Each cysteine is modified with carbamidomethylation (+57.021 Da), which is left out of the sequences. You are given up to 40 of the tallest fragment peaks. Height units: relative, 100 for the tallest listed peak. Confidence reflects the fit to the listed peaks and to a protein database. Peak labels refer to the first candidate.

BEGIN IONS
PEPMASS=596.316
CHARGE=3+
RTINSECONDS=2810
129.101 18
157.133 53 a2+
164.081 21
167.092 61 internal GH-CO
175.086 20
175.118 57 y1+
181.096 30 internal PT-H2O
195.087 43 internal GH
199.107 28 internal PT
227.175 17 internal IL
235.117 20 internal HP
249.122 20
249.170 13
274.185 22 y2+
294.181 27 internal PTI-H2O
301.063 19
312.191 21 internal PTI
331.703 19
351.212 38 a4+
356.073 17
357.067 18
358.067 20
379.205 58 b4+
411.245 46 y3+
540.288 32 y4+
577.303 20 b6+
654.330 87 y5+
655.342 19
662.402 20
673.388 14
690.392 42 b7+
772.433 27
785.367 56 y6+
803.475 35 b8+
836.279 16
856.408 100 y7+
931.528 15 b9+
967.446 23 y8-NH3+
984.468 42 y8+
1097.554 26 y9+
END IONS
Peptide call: AIGHPTILQAMNEHVR
Estimated probability: 0.99
Alternative assignments: none close
Chemical formula: C77H127N25O22S | Monoisotopic mass: 1785.9308 Da | Matched intensity: 78% | Backbone bonds with an ion: 11 of 15 | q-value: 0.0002 | Protein: Uncharacterized protein (NITMOv2_1741, A0A0K2GB14) | Protein's organism: Nitrospira moscoviensis | Neutral mass: 1785.926 Da

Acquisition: Source species: Nitrospira moscoviensis. The sample: run type: fraction series; strain: M-1; genome: NZ_CP011801.1; material: cells; medium: NOB mineral salts medium with nitrite; setting: membrane bioreactor, steady state; extract: soluble protein fraction, high pH reversed-phase fractionated; fraction: high pH fraction 7. Digestion enzyme: trypsin. Which instrument? Q Exactive.